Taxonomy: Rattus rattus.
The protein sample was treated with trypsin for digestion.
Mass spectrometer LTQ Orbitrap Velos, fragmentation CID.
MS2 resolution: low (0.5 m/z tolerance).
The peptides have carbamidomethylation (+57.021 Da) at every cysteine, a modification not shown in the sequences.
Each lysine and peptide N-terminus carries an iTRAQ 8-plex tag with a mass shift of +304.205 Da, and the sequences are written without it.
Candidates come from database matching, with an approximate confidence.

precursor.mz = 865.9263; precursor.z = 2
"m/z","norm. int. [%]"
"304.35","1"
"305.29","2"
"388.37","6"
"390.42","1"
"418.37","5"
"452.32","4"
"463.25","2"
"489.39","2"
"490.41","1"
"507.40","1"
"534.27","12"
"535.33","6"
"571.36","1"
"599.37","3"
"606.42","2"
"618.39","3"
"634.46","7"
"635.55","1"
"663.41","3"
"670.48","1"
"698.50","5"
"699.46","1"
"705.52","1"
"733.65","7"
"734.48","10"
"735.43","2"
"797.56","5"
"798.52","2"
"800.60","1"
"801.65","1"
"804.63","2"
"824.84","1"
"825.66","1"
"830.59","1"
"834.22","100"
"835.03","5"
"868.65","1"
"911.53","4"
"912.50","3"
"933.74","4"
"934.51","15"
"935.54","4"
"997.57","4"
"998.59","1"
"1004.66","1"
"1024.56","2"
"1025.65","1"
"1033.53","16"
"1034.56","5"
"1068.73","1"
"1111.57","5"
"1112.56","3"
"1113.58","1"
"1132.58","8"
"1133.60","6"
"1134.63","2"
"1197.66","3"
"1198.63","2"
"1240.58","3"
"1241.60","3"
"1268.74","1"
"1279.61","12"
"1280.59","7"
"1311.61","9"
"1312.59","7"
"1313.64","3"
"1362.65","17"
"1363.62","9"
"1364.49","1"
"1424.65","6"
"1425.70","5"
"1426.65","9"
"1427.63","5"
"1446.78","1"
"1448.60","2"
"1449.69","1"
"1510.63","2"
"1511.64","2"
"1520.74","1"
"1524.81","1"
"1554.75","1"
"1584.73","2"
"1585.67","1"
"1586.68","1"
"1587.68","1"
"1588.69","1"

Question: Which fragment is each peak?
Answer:
* 534.27 = y5
* 663.41 = y6
* 734.48 = y7
* 934.51 = y9
* 1033.53 = y10
* 1132.58 = y11
* 1279.61 = y12
* 452.32 = b1
* 599.37 = b2
* 698.50 = b3
* 797.56 = b4
* 997.57 = b6
* 1197.66 = b8
* 1268.74 = b9
* 388.37 = y3-H2O
* 535.33 = y5 M+1
* 699.46 = b3 M+1
* 735.43 = y7 M+1
* 798.52 = b4 M+1
* 935.54 = y9 M+1
* 998.59 = b6 M+1
* 1034.56 = y10 M+1
* 1133.60 = y11 M+1
* 1198.63 = b8 M+1
* 1280.59 = y12 M+1

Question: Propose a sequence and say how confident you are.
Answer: M[Oxidation]FVVAEAEAGACR
ID confidence: 99%
Could also be: none

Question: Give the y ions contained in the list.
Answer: y5, y6, y7, y9, y10, y11 and y12.

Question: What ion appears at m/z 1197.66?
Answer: The ion b8 gives the peak at m/z 1197.66; it corresponds to the first 8 residues (MFVVAEAE), charge 1+.

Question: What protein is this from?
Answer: Sarcoplasmic/endoplasmic reticulum calcium ATPase 3 (Atp2a3, P18596, Rattus norvegicus), residues 366 to 378.

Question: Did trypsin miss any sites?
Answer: Missed cleavages: none.